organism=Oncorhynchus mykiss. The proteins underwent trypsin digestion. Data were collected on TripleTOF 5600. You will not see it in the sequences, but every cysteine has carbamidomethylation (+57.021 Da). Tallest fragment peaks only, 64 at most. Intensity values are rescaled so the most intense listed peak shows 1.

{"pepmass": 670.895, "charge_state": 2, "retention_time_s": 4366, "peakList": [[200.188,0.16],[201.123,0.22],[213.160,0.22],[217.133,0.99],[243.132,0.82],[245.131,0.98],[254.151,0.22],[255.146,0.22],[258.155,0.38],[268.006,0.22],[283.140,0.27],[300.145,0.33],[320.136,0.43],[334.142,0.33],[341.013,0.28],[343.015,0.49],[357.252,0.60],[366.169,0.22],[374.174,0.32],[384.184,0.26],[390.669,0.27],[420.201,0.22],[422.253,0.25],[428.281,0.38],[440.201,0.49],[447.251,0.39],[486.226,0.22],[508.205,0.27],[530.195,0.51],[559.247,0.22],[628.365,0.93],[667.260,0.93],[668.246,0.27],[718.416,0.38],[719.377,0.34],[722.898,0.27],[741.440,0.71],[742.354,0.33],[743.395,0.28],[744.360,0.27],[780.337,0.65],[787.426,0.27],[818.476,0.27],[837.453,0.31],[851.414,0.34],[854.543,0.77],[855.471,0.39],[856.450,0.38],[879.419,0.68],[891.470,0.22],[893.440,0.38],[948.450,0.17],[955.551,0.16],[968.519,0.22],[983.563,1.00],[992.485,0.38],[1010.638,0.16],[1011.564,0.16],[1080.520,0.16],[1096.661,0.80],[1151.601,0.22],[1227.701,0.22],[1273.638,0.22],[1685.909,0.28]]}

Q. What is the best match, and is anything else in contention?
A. IMLELIAEAPIK
How sure: very strong

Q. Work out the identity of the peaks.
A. 983.563 [y9] | 217.133 [a2] | 245.131 [b2] | 628.365 [y6] | 1096.661 [y10] | 854.543 [y8] | 741.440 [y7] | 357.252 [y3] | 428.281 [y4] | 374.174 [int(MLE)] | 1227.701 [y11]